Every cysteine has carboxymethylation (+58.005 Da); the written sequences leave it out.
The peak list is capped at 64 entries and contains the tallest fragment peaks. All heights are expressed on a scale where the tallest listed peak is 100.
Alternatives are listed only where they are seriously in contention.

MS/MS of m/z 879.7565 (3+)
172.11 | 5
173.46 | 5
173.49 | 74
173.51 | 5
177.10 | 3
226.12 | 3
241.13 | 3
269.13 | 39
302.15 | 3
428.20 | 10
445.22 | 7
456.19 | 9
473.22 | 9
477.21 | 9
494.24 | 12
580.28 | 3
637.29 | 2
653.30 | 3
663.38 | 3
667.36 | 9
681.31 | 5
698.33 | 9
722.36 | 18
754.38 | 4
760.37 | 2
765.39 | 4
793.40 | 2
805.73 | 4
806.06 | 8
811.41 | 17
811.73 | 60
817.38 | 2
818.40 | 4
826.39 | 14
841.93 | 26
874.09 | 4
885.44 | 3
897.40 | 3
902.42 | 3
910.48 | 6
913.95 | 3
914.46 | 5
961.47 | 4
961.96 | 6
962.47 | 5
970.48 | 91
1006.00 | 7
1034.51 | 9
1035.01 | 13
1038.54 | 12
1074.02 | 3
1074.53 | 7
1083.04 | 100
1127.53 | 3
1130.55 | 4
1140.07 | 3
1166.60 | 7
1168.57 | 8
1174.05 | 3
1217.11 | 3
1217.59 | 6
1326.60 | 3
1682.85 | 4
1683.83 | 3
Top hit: GFPGNPGAP(+15.99)GSPGPAGHQGAVGSP(+15.99)GPAGPR, probability 0.65; something unlisted, probability 0.35
Peak annotations:
177.10	a2
226.12	int. PGA
269.13	int. PGN
302.15	b3
445.22	a5
456.19	b5-NH3
473.22	b5
494.24	int. PGNPGA
667.36	y7
681.31	b8-NH3
698.33	b8
754.38	y8
793.40	y18^2+
811.41	y9
811.73	y28^3+
841.93	y19^2+
874.09	prec-NH3^3+
885.44	y20^2+
910.48	y10
913.95	y21^2+
914.46	y21^2+ 13C
961.47	y22-H2O^2+
961.96	y22-NH3^2+
970.48	y22^2+
1006.00	y23^2+
1034.51	y24^2+
1035.01	y24^2+ 13C
1038.54	y12
1074.02	y25-H2O^2+
1074.53	y25-NH3^2+
1083.04	y25^2+
1140.07	y26^2+
1166.60	y13
1168.57	y27^2+
1217.11	y28^2+
1682.85	y19

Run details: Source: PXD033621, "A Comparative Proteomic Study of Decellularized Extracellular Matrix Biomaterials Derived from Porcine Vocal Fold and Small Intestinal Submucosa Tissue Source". The sample was obtained from Sus scrofa. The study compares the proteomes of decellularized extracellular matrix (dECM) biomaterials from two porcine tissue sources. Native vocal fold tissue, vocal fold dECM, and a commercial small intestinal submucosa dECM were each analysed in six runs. Experimental condition: material: vocal fold; treatment: native (not decellularized). Enzyme: trypsin. Instrument used: Orbitrap Fusion.